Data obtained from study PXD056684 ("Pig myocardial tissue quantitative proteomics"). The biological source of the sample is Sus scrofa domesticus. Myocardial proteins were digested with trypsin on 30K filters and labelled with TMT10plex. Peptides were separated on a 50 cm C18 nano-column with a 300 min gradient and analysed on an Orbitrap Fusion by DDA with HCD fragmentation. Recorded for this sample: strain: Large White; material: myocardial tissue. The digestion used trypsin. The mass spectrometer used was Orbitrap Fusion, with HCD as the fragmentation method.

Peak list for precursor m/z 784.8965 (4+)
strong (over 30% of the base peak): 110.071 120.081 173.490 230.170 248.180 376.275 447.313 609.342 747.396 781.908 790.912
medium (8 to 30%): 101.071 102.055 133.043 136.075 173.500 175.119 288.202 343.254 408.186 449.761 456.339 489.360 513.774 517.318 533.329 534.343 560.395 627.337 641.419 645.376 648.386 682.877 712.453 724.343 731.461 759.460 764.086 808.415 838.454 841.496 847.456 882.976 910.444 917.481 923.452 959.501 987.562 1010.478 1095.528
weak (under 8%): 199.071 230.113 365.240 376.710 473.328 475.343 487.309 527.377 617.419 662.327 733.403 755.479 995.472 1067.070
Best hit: (+229.16)-IK(+229.16)SGEEDFESLASQFSDC(+57.02)NSAK(+229.16)
Estimated probability: 99%
Modifications: a TMT 6/10/11-plex tag on the N-terminus, a TMT 6/10/11-plex tag on K2, carbamidomethylation on C18 and a TMT 6/10/11-plex tag on K22
Elemental formula: C126[13C]12H217N30[15N]3O47S
Precursor error: -2.2 ppm
Bond coverage: 15 of 21
Protein: Peptidyl-prolyl cis-trans isomerase (PIN1, I3LLH5)
Position in protein: 96-117
Taxon: Sus scrofa
Ions assigned: 101.07 = immonium Q; 102.06 = immonium E; 120.08 = immonium F; 133.04 = immonium C(cam); 230.17 = cleaved tag; 343.25 = b1+; 376.28 = y1+; 447.31 = y2+; 487.31 = b5++; 517.32 = y3-NH3+; 534.34 = y3+; 609.34 = b7++; 648.39 = y4+; 682.88 = b8++; 747.40 = b9++; 781.91 = b10-H2O++; 790.91 = b10++; 808.42 = y5+; 838.45 = b11-H2O++; 847.46 = b11++; 882.98 = b12++; 917.48 = b13-H2O++; 923.45 = y6+; 1010.48 = y7+